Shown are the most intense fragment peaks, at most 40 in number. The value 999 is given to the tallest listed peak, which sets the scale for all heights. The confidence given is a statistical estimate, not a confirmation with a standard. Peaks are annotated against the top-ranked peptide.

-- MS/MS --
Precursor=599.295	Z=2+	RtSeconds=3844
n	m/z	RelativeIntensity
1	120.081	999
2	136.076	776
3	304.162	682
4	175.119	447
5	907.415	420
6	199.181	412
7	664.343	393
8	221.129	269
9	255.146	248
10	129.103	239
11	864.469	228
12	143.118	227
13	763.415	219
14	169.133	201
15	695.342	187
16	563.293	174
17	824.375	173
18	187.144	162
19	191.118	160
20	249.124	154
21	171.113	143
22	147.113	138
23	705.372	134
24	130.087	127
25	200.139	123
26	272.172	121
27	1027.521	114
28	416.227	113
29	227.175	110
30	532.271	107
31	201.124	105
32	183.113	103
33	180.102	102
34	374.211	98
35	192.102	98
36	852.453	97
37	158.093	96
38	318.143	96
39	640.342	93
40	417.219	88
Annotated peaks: y(1) +R 175.119, y(2) +E 304.162, y(4) +LD 532.271, y(5) +Y 695.342, y(6) +E 824.375, b(2) +II 227.175, b(3) +M[Oxidation] 374.211, y(1)-NH3 158.093, y(7)-CH4SO 907.415, a(2) 199.181, imm. Y 136.076
Call: IIM[Oxidation]EYLDER [confident, 99%]
Share of listed intensity explained: 39%
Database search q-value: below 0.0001
From protein: Stringent starvation protein A (sspA, B4EXM1)
Organism: Proteus mirabilis
Neutral mass: 1196.575 Da
Stretches of unproven order: L6-D7
Likely also present: VAYTVTFGSPR (2+), giving b(2) 171.113, y(2) 272.172, y(4) 416.227, y(5) 563.293, y(6) 664.343, y(7) 763.415, y(9) 1027.521

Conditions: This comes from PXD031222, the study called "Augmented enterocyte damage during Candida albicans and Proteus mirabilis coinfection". The study's record names Candida albicans and Proteus mirabilis HI4320. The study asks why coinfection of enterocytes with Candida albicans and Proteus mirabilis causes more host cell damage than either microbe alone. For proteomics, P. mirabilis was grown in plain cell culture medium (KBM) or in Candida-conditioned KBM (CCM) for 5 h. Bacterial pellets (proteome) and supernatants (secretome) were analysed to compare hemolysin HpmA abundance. Sample conditions: strain: HI4320; medium: KBM cell culture medium; treatment: none (unconditioned medium); time: 5 h. The proteins were cleaved with trypsin. Instrument used: Q Exactive HF.